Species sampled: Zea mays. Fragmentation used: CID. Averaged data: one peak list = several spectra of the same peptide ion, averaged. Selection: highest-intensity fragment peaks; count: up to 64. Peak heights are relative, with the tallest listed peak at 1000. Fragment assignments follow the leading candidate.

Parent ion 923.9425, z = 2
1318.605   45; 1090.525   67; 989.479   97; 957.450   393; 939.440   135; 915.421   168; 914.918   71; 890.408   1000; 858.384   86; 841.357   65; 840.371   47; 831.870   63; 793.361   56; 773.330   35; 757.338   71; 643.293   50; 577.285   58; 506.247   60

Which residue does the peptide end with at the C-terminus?
Arginine [R].

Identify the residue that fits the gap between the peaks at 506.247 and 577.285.
Spacing 71.038 -> alanine (A), residue mass 71.037.

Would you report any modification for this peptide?
Modifications to report: none.

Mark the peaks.
y4 (506.247), y5 (577.285), b7 (643.293), b8 (757.338), y7 (793.361), y16²⁺ (831.870), b9-H2O (840.371), b9-NH3 (841.357), b9 (858.384), y8 (890.408), p-H2O²⁺ (914.918), p-NH3²⁺ (915.421), b10-H2O (939.440), b10 (957.450), y9 (989.479), y10 (1090.525), y12 (1318.605)

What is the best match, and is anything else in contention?
ALGASENNTVPSEATTER (prob. 0.99)

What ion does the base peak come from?
It is y8 at m/z 890.408: the last 8 residues (PSEATTER), charge 1+.

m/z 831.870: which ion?
m/z 831.870 corresponds to y16²⁺, i.e. the last 16 residues (GASENNTVPSEATTER), charge 2+.

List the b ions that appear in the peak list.
b7, b8, b9 and b10.